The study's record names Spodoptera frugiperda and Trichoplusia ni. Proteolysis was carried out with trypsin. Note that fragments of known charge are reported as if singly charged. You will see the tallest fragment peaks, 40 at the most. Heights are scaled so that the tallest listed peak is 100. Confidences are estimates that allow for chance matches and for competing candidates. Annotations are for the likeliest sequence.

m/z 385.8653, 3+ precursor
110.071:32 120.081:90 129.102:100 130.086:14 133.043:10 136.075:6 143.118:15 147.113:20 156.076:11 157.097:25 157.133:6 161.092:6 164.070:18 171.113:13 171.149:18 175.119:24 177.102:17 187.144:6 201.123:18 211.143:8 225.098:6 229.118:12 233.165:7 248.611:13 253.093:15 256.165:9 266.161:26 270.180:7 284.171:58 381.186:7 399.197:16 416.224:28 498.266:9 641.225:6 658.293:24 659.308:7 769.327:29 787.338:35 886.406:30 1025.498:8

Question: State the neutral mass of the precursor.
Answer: By the relation M = (m/z − 1.00728) × 3, M is 1154.574 Da.

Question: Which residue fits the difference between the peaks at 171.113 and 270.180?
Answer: Gap 99.067: valine (V), residue mass 99.068.

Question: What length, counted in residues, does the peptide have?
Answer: 10 residues.

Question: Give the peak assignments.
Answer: 147.113 [y1 +K], 284.171 [y2 +H], 399.197 [y3 +N(deam)], 498.266 [y4 +V], 658.293 [y5 +C(cam)], 787.338 [y6 +E], 886.406 [y7 +V], 171.113 [b2 +LG], 270.180 [b3 +V], 129.102 [y1-H2O], 130.086 [y1-NH3], 266.161 [y2-H2O], 381.186 [y3-H2O], 769.327 [y6-H2O], 143.118 [a2], 256.165 [internal GVV], 110.071 [Imm-H], 133.043 [Imm-C(cam)]

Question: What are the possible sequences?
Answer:
* LGVVEC(cam)VN(deam)HK 0.99